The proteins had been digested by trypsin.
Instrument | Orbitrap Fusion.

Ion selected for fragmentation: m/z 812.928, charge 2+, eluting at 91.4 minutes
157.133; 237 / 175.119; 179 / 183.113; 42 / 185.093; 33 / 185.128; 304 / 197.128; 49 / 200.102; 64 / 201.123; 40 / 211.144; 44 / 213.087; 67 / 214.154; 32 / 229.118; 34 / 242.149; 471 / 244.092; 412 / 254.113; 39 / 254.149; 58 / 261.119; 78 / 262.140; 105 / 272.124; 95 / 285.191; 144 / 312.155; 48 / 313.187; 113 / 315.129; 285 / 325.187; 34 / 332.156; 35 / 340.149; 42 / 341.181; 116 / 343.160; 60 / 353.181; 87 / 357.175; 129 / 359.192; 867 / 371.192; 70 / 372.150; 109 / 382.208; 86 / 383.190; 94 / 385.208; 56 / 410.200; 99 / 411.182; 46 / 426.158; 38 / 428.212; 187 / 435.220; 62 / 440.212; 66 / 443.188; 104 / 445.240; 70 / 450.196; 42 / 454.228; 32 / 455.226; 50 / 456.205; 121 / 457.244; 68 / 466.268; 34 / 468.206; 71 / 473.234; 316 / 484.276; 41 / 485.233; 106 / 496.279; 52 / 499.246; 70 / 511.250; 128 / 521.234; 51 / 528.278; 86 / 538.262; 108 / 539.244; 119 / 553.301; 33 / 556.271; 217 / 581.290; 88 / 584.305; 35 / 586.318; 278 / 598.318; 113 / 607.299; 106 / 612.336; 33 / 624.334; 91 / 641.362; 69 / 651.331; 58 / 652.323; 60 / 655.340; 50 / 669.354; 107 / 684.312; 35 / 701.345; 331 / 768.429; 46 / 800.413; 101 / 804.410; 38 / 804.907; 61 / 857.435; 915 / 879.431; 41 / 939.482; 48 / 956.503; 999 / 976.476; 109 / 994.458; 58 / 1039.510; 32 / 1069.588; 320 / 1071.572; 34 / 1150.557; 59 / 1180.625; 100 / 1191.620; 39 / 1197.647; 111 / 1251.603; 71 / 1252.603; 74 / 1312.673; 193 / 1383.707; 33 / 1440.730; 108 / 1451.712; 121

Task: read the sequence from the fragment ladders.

For precursor m/z 812.928 and charge 2+: neutral mass 1623.841 Da.

y-ion ladder, read starting at the C-terminus, from H2O plus a proton (19.018):
y2 262.140: +243.122 = a gap that fits D + K, or R + S (order open)
y3 359.192: +97.052 = P
y4 473.234: +114.042 = N
y5 586.318: +113.084 = L/I
y6 701.345: +115.027 = D
y7 800.413: +99.068 = V
y8 857.435: +57.022 = G
y9 956.503: +99.068 = V
y10 1069.588: +113.085 = L/I
y11 1197.647: +128.059 = Q
y12 1312.673: +115.026 = D
y13 1383.707: +71.034 = A
y14 1440.730: +57.023 = G
Step from the final y ion to the whole peptide (MH+): 184.12 = a gap that fits A + L/I (order open)

b series, reading in from the N-terminus, initial value a proton (1.007):
b2 185.128: +184.121 = a gap that fits A + L/I (order open)
b3 242.149: +57.021 = G
b4 313.187: +71.038 = A
b5 428.212: +115.025 = D
b6 556.271: +128.059 = Q
b7 669.354: +113.083 = L/I
b8 768.429: +99.075 = V

These steps get as far as [gap 184.121]GADQLVGVDLNP[gap 243.122], leaving the gaps open. Mass does not tell L from I, so L stands for either.

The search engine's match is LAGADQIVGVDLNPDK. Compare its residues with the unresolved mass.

The gap of 184.121 is LA, calculated 184.121.
The gap of 243.122 is DK, calculated 243.122.
Its calculated mass is 1623.847 Da, and the precursor gives 1623.841.

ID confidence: very strong
Annotation: y2 (262.140), y3 (359.192), y4 (473.234), y5 (586.318), y6 (701.345), y7 (800.413), y8 (857.435), y9 (956.503), y10 (1069.588), y11 (1197.647), y12 (1312.673), y13 (1383.707), y14 (1440.730), b2 (185.128), b3 (242.149), b4 (313.187), b5 (428.212), b6 (556.271), b7 (669.354), b8 (768.429), y3-H2O (341.181), y4-H2O (455.226), y4-NH3 (456.205), y6-NH3 (684.312), y9-NH3 (939.482), y11-NH3 (1180.625), b5-H2O (410.200), b6-H2O (538.262), b6-NH3 (539.244), b7-NH3 (652.323), a2 (157.133), a3 (214.154), a4 (285.191), a6 (528.278), a7 (641.362), precursor-NH3(2+) (804.410), internal PD-CO (185.093), internal AGA (200.102), internal DL-CO (201.123), internal PD (213.087), internal DL (229.118), internal DQ (244.092), internal GVD (272.124), internal ADQ (315.129), internal LNP (325.187), internal DLN (343.160), internal DQI (357.175), internal VGVD (371.192), internal GADQ (372.150), internal GVDL (385.208), internal DLNP (440.212), precursor-NH3(2+)+i (804.907)